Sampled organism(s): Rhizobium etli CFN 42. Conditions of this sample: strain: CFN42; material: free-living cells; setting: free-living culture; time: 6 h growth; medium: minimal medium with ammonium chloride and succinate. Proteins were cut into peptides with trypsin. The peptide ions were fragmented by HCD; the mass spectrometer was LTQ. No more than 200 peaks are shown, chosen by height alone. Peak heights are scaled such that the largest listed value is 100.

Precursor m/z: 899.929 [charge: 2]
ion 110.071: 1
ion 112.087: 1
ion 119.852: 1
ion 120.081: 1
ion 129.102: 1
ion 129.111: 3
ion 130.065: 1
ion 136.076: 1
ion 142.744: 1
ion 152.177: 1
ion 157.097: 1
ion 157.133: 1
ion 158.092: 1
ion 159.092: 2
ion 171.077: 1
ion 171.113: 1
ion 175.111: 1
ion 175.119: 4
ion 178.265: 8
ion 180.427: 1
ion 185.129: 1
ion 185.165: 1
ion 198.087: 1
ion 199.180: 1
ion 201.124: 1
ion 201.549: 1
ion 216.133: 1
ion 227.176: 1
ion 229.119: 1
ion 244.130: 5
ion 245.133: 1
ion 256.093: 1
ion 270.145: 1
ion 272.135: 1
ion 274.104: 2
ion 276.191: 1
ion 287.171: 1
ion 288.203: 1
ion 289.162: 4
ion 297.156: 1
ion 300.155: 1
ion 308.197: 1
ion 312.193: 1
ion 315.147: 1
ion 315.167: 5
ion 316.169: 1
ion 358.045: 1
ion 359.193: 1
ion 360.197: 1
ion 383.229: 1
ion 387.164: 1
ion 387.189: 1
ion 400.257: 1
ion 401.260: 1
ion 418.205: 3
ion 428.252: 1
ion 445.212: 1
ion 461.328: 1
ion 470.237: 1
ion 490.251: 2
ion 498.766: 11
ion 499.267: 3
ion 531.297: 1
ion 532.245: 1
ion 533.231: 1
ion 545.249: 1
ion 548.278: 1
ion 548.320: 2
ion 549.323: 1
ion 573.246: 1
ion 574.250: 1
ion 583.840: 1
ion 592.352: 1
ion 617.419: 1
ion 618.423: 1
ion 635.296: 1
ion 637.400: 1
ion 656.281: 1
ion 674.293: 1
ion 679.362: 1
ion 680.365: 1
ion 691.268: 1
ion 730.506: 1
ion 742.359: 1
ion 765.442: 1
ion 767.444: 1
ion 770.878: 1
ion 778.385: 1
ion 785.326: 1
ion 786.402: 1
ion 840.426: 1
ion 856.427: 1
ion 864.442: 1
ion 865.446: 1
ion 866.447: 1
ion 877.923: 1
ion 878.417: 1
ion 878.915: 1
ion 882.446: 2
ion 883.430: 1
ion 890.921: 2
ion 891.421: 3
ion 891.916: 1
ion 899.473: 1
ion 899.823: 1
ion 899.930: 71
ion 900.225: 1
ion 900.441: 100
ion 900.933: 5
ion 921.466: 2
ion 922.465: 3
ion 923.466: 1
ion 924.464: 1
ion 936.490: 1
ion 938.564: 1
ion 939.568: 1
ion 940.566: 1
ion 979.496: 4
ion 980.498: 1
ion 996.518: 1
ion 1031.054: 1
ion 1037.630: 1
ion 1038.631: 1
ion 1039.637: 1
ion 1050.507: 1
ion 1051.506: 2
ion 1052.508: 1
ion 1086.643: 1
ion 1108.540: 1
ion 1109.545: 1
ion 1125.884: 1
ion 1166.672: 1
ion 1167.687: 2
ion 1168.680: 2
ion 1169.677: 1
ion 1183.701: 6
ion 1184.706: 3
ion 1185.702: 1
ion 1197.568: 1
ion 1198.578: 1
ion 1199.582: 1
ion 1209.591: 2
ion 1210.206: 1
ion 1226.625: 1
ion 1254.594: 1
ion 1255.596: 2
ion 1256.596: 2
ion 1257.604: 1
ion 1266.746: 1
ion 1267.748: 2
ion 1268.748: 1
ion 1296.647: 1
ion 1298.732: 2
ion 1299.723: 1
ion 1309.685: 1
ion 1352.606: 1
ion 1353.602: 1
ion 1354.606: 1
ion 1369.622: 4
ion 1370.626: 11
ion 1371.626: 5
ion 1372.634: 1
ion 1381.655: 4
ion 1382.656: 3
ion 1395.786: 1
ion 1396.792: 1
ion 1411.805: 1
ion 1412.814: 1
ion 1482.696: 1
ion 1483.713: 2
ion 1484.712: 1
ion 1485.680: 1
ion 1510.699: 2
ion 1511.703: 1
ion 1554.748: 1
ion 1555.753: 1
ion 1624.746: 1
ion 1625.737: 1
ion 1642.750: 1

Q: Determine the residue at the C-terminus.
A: R = arginine.

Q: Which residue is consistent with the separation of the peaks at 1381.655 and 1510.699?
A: That is a gap of 129.044, so it matches glutamate (E) (residue mass 129.043).

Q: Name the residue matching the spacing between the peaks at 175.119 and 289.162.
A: The residue mass of asparagine (N) is 114.043, which matches the gap of 114.043.

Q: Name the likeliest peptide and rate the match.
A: [Gln->pyro-Glu]-QFAGWTEPPIRDENR 99%

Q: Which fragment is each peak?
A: R-NH3 immonium (112.087), F immonium (120.081), y1-NH3 (158.092), W immonium (159.092), y1 (175.119), y2-NH3 (272.135), y2 (289.162), int(PPI) (308.197), int(AGW) (315.147), b4 (387.164), y3 (418.205), y8-NH3++ (490.251), y8++ (498.766), y8++ M+1 (499.267), y4 (533.231), a5 (545.249), b5 (573.246), b5 M+1 (574.250), b6-H2O (656.281), b6 (674.293), y13++ (770.878), b7-H2O (785.326), y7-NH3 (882.446), prec-H2O++ (890.921), prec-NH3++ (891.421), prec-NH3++ M+1 (891.916), prec++ (899.930), y8-NH3 (979.496), y8-NH3 M+1 (980.498), y8 (996.518), y9-NH3 (1108.540), y9-NH3 M+1 (1109.545), y10-NH3 (1209.591), y10 (1226.625), b12 (1381.655), b12 M+1 (1382.656), a13 (1482.696), b13 (1510.699), b13 M+1 (1511.703), b14 (1624.746), b14 M+1 (1625.737)